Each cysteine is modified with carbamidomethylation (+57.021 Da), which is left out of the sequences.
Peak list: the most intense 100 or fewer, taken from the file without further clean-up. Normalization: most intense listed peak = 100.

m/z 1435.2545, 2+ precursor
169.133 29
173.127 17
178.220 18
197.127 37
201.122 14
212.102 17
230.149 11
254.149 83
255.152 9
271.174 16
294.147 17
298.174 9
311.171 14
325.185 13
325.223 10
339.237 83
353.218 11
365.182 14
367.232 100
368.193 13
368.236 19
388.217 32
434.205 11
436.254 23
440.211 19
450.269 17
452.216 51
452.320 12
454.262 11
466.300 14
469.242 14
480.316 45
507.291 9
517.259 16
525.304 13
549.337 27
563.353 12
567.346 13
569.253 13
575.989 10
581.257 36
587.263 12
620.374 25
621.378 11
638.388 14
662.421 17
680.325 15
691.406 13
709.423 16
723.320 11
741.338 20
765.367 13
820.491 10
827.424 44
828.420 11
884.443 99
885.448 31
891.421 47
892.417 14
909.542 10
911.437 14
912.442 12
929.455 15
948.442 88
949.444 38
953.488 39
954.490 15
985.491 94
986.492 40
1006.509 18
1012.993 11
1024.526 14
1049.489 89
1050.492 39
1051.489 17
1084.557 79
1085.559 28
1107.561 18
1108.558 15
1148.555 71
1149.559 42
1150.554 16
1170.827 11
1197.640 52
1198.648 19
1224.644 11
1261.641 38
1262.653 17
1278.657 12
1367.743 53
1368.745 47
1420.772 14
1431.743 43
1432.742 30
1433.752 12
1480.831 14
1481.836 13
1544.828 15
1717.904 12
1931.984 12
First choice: TVPVGILGTAEDATLGLIVTGPNVESAM(+15.99)K
How sure: very high, 99%
Other contenders: none in contention
Monoisotopic mass: 2868.5154 Da; Explained intensity: 74%; Bond coverage: 18 of 28; Observed mass: 2868.494 Da
What each peak is:
- 294.147: y2 +M(+15.99)K
- 365.182: y3 +A
- 452.216: y4 +S
- 581.257: y5 +E
- 680.325: y6 +V
- 891.421: y8 +PN
- 948.442: y9 +G
- 1049.489: y10 +T
- 1148.555: y11 +V
- 1261.641: y12 +I
- 1431.743: y14 +GL
- 1544.828: y15 +L
- 201.122: b2 +TV
- 298.174: b3 +P
- 454.262: b5 +VG
- 567.346: b6 +I
- 909.542: b10
- 1224.644: b13 +EDA
- 230.149: y2-CH4SO
- 388.217: y4-CH4SO
- 434.205: y4-H2O
- 517.259: y5-CH4SO
- 827.424: y8-CH4SO
- 884.443: y9-CH4SO
- 985.491: y10-CH4SO
- 1084.557: y11-CH4SO
- 1197.640: y12-CH4SO
- 1367.743: y14-CH4SO
- 1480.831: y15-CH4SO
- 436.254: b5-H2O
- 549.337: b6-H2O
- 662.421: b7-H2O
- 820.491: b9-H2O
- 1420.772: b15-H2O
- 173.127: a2
- 254.149: internal-PVG
- 311.171: internal-PNV
- 353.218: internal-VPVG
- 367.232: internal-PVGI
- 368.193: internal-GPNV
- 440.211: internal-PNVE
- 480.316: internal-PVGIL
- 255.152: internal-PVG 13C
- 368.236: internal-PVGI 13C
- 828.420: y8-CH4SO 13C
- 885.448: y9-CH4SO 13C
- 892.417: y8 13C
- 949.444: y9 13C
- 986.492: y10-CH4SO 13C
- 1050.492: y10 13C
- 1051.489: y10 13C2
- 1085.559: y11-CH4SO 13C
- 1149.559: y11 13C
- 1150.554: y11 13C2
- 1198.648: y12-CH4SO 13C
- 1262.653: y12 13C
- 1368.745: y14-CH4SO 13C
- 1432.742: y14 13C
- 1433.752: y14 13C2
- 1481.836: y15-CH4SO 13C

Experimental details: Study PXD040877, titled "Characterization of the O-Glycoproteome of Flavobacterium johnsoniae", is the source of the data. Taxon: Flavobacterium johnsoniae UW101. Conditions of this sample: strain: UW101; material: soluble fraction; extract: SDS-PAGE gel bands, trypsin digest. Peptides were generated by digestion with trypsin. MS instrument: Orbitrap Fusion Lumos.